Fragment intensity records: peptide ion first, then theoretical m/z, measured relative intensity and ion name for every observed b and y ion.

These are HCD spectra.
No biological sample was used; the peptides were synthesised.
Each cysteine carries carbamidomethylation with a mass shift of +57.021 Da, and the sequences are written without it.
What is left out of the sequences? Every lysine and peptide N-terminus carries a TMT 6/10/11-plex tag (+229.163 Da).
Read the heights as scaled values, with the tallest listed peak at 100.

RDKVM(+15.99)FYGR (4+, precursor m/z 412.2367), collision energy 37
• 395.204 = 100 (y3)
• 542.272 = 92 (y4)
• 175.119 = 67 (y1)
• 251.153 = 57 (b2 2+)
• 232.140 = 56 (y2)
• 501.298 = 18 (b2)
• 286.857 = 17 (b3 3+)
• 319.880 = 13 (b4 3+)
• 193.639 = 12 (b1 2+)
• 386.271 = 8 (b1)
• 368.892 = 7 (b5 3+)
• 429.782 = 7 (b3 2+)
• 479.316 = 7 (b4 2+)
• 689.308 = 7 (y5)
• 198.106 = 3 (y3 2+)

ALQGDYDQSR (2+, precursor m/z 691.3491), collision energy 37
• 390.210 = 100 (y3)
• 714.398 = 76 (b5)
• 668.300 = 71 (y5)
• 301.207 = 51 (b1)
• 992.489 = 50 (b7)
• 414.291 = 34 (b2)
• 175.119 = 32 (y1)
• 542.350 = 26 (b3)
• 1081.491 = 20 (y9)
• 840.348 = 17 (y7)
• 968.407 = 13 (y8)
• 877.462 = 12 (b6)
• 599.371 = 8 (b4)
• 1120.547 = 8 (b8)
• 262.151 = 7 (y2)
• 505.237 = 5 (y4)
• 783.327 = 4 (y6)

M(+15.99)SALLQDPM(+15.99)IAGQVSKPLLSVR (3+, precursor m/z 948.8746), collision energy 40
• 684.440 = 100 (y6)
• 648.359 = 84 (b4)
• 1004.528 = 76 (b7)
• 1128.730 = 76 (y8)
• 1412.879 = 76 (y11)
• 1483.916 = 74 (y12)
• 175.119 = 58 (y1)
• 761.443 = 45 (b5)
• 1227.799 = 42 (y9)
• 535.275 = 37 (b3)
• 742.462 = 32 (y12 2+)
• 706.943 = 29 (y11 2+)
• 361.219 = 26 (y3)
• 1041.698 = 21 (y7)
• 377.206 = 18 (b1)
• 799.004 = 18 (y13 2+)
• 921.048 = 18 (y15 2+)
• 474.303 = 16 (y4)
• 564.869 = 16 (y8 2+)
• 614.403 = 16 (y9 2+)
• 1355.857 = 16 (y10)
• 1597.000 = 16 (y13)
• 464.238 = 13 (b2)
• 521.353 = 13 (y7 2+)
• 678.432 = 13 (y10 2+)
• 274.187 = 11 (y2)
• 587.388 = 5 (y5)
• 181.113 = 3 (y3 2+)
• 872.521 = 3 (y14 2+)
• 1234.709 = 3 (y21 2+)

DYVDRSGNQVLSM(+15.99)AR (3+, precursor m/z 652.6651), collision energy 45
• 175.119 = 100 (y1)
• 632.810 = 90 (b9 2+)
• 345.197 = 71 (b1)
• 722.356 = 71 (b4)
• 508.260 = 70 (b2)
• 607.329 = 48 (b3)
• 568.780 = 39 (b8 2+)
• 682.344 = 39 (b10 2+)
• 246.156 = 38 (y2)
• 738.886 = 18 (b11 2+)
• 439.732 = 14 (b5 2+)
• 991.499 = 13 (y9)
• 593.308 = 8 (y5)
• 782.402 = 8 (b12 2+)
• 1136.553 = 7 (b8)
• 1264.612 = 6 (b9)
• 511.759 = 4 (b7 2+)
• 1363.680 = 4 (b10)